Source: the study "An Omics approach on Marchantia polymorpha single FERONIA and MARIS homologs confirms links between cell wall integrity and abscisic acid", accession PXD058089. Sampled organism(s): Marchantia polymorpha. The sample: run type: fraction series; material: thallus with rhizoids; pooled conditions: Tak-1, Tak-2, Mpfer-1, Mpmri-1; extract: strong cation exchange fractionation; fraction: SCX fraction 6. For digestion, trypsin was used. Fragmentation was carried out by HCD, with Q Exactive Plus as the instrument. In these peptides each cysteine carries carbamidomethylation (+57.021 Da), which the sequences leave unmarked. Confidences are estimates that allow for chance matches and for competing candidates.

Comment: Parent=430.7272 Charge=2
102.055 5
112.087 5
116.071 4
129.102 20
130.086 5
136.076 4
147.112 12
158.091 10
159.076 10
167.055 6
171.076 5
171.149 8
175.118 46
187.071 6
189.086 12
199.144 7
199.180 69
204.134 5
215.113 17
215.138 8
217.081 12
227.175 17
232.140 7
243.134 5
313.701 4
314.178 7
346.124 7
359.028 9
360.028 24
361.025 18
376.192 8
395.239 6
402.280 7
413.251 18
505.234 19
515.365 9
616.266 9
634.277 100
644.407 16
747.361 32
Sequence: LLENSER [about even] / LLEENSR [less likely]
Measured neutral mass: 859.440 Da
Fragment assignments for the leading candidate: 175.118 is y1 | 505.234 is y4 | 634.277 is y5 | 747.361 is y6 | 227.175 is b2 | 158.091 is y1-17 | 616.266 is y5-18 | 199.180 is a2 | 189.086 is int SE-28 | 215.138 is int LE-28 | 217.081 is int SE | 243.134 is int LE | 102.055 is imm(E) | 112.087 is imm(R-17)